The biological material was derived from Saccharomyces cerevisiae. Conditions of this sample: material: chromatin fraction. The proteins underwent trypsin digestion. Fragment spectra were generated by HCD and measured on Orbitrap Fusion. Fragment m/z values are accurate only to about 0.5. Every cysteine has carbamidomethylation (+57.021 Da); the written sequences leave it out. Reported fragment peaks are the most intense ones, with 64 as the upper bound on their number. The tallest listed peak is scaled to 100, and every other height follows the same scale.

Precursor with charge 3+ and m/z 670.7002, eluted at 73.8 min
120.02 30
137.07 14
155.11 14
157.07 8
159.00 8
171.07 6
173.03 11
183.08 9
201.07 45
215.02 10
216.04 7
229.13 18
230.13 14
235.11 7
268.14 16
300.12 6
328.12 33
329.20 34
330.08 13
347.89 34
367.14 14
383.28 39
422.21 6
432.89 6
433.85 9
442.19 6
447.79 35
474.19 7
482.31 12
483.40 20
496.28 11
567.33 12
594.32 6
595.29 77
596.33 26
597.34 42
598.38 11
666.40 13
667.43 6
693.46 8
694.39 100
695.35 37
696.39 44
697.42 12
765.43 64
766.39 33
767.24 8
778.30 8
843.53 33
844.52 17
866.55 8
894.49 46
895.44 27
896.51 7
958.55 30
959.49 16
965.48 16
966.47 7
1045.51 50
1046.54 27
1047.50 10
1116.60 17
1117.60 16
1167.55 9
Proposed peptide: R[Label:13C(6)15N(4)]VESIVAEASDFVTEVLK[Label:13C(6)15N(2)]
Probability correct: 99%
Modified residues: a heavy SILAC label on R1 and a heavy SILAC label on K18; Elemental formula: C76[13C]12H146N16[15N]6O30; Monoisotopic mass: 2009.0800 Da; Explained intensity: 76%; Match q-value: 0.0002; Protein match: Protein SCP160 (SCP160, P06105); Organism: Saccharomyces cerevisiae; Measured neutral mass: 2009.079 Da
Annotation: 155.11 -> y1, 268.14 -> y2, 496.28 -> y4, 597.34 -> y5, 696.39 -> y6, 843.53 -> y7, 422.21 -> y7++, 958.55 -> y8, 1045.51 -> y9, 1116.60 -> y10, 482.31 -> b4, 595.29 -> b5, 694.39 -> b6, 347.89 -> b6++, 765.43 -> b7, 383.28 -> b7++, 894.49 -> b8, 447.79 -> b8++, 965.48 -> b9, 483.40 -> b9++, 1167.55 -> b11, 137.07 -> y1-H2O, 474.19 -> b9-H2O++, 567.33 -> a5, 666.40 -> a6, 367.14 -> y3 or a3, 120.02 -> immonium F, 596.33 -> b5 M+1, 598.38 -> y5 M+1, 695.35 -> b6 M+1, 697.42 -> y6 M+1, 766.39 -> b7 M+1, 844.52 -> y7 M+1, 895.44 -> b8 M+1, 959.49 -> y8 M+1, 966.47 -> b9 M+1, 1046.54 -> y9 M+1